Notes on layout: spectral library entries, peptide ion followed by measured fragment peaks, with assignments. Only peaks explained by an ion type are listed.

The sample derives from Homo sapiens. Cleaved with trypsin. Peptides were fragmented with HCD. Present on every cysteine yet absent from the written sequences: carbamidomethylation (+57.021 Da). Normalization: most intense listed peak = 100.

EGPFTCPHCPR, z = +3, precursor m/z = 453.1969
102.055 -> I=12 <a1>
110.072 -> I=26 <immonium H>
120.081 -> I=17 <immonium F>
133.043 -> I=52 <immonium C(cam)>
169.061 -> I=22 <b2-H2O>
266.113 -> I=55 <b3-H2O>
272.171 -> I=19 <y2>
285.134 -> I=37 <y4++>
333.661 -> I=61 <y5++>
391.177 -> I=100 <y9+++>
405.161 -> I=12 <y6-NH3++>
413.675 -> I=42 <y6++>
432.202 -> I=24 <y3>
464.200 -> I=70 <y7++>
528.729 -> I=20 <y8-H2O++>
537.736 -> I=70 <y8++>
569.259 -> I=20 <y4>
586.260 -> I=11 <y9++>
826.341 -> I=15 <y6>
Estimated probability: 0.99

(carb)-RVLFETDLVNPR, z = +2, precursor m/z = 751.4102
112.087 -> I=4 <immonium R-NH3>
120.081 -> I=21 <immonium F>
157.108 -> I=2 <y1-H2O>
158.092 -> I=4 <y1-NH3>
175.119 -> I=22 <y1>
200.114 -> I=11 <b1>
212.103 -> I=3 <internal-NP>
255.145 -> I=27 <y2-NH3>
261.159 -> I=3 <internal-LF>
272.171 -> I=22 <y2>
277.118 -> I=2 <internal-FE>
282.154 -> I=16 <b2-NH3>
369.188 -> I=13 <y3-NH3>
395.243 -> I=4 <b3-NH3>
598.366 -> I=48 <y5>
664.344 -> I=2 <b11++>
688.373 -> I=3 <b5>
742.894 -> I=100 <prec-NH3++>
814.437 -> I=13 <y7>
887.423 -> I=23 <b7-NH3>
904.452 -> I=20 <b7>
943.488 -> I=14 <y8>
1017.525 -> I=4 <b8>
1018.534 -> I=4 <b8 isotope>
1090.546 -> I=17 <y9>
1203.631 -> I=9 <y10>
1213.600 -> I=7 <b10-NH3>
1302.699 -> I=8 <y11>
Estimated probability: 0.99

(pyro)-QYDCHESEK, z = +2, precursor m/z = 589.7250
84.045 -> I=12 <a1>
84.081 -> I=57 <immonium K-NH3>
101.108 -> I=6 <immonium K>
102.055 -> I=15 <immonium E>
110.072 -> I=52 <immonium H>
129.102 -> I=97 <y1-H2O>
130.086 -> I=51 <y1-NH3>
133.043 -> I=31 <immonium C(cam)>
136.076 -> I=19 <immonium Y>
147.113 -> I=100 <y1>
247.108 -> I=57 <a2>
258.145 -> I=20 <y2-H2O>
267.107 -> I=7 <internal-HE>
275.103 -> I=18 <b2>
276.156 -> I=15 <y2>
298.097 -> I=5 <internal-CH>
363.187 -> I=45 <y3>
390.130 -> I=16 <b3>
395.163 -> I=57 <y6++>
452.677 -> I=39 <y7++>
474.221 -> I=17 <y4-H2O>
492.228 -> I=43 <y4>
534.206 -> I=6 <y8++>
580.715 -> I=31 <prec-H2O++>
581.208 -> I=25 <prec-NH3++>
629.289 -> I=45 <y5>
659.228 -> I=26 <a5>
687.221 -> I=28 <b5>
789.316 -> I=14 <y6>
816.254 -> I=40 <b6>
885.288 -> I=7 <b7-H2O>
903.296 -> I=30 <b7>
1032.327 -> I=26 <b8>
Estimated probability: 0.99